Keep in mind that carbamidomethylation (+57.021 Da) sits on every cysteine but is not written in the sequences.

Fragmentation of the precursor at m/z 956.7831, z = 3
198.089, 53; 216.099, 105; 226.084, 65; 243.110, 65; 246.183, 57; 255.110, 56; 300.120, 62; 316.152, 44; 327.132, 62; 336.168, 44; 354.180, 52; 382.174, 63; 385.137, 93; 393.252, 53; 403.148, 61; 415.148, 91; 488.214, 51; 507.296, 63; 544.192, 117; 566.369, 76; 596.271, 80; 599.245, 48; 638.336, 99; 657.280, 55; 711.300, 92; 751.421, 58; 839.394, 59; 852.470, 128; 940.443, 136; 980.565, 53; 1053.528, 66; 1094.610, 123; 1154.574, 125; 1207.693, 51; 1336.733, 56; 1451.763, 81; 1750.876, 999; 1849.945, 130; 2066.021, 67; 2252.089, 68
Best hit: GSQNTEGESEVPSDDEINKTIMNFVK
Certainty: strong, 90%
PTMs: none | Chemical formula: C119H190N32O48S | Calculated mass: 2867.3131 Da | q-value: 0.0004 | From protein: High molecular weight rhoptry protein 2 (RhopH2, C0H571) | Location: 130-155 | Protein's organism: Plasmodium falciparum | Measured neutral mass: 2867.327 Da | Order not fixed by the main ion series: G1-T5, G7-E8, S9-E10, P12-D14, V25-K26
Peak identities:
1750.876 → y15
1849.945 → y16
852.470 → y7
1094.610 → y9
544.192 → int. PSDDE
216.099 → int. SQ
638.336 → y5
415.148 → int. PSDD
1451.763 → y12
2252.089 → y20
2066.021 → y18
243.110 → int. QN
507.296 → y4
300.120 → int. PSD
403.148 → int. EGES
751.421 → y6
246.183 → y2
255.110 → b3-H2O
1336.733 → y11
657.280 → int. PSDDEI
393.252 → y3
198.089 → int. SQ-H2O
980.565 → y8
1207.693 → y10
488.214 → b5
599.245 → b6-H2O
316.152 → int. SEV

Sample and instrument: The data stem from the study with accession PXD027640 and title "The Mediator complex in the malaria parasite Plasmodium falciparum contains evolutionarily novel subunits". Source organism: Plasmodium falciparum 3D7. Protein cleavage by trypsin. The instrument used was Q Exactive.